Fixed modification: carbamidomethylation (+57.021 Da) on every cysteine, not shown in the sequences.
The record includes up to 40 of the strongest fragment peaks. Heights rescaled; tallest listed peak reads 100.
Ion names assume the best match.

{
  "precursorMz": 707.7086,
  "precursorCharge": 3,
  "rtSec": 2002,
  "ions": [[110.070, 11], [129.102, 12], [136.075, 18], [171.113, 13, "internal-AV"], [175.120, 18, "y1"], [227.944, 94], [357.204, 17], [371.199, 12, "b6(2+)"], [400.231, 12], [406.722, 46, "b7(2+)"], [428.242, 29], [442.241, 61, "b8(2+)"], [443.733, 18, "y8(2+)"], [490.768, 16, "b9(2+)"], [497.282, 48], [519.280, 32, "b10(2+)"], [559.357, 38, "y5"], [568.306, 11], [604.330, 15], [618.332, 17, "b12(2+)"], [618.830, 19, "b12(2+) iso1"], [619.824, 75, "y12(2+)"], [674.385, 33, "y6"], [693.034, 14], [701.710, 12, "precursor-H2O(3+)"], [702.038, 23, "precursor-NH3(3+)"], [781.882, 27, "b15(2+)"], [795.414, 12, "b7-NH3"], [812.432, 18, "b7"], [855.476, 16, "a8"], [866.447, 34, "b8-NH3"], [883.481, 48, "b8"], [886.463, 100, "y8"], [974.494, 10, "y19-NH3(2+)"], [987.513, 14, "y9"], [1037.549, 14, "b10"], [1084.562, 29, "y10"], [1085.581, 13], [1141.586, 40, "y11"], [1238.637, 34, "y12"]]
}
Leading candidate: RREEAVAAPGPTPDDSALLR (near certain)
Theoretical neutral mass: 2120.0974 Da
Precursor mass error: +3.1 ppm
Source protein: Protein LYRIC isoform X1 (Mtdh, A0AAX6R0B1)
Position in protein: 88-107
Observed mass: 2120.104 Da

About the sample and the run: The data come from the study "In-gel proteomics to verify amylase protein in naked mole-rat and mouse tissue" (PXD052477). The study's record names Mus musculus and Heterocephalus glaber. The sample: extract: in-gel tryptic digest. Proteolytic enzyme: trypsin. The spectra come from Orbitrap Exploris 480, and fragmentation was by HCD.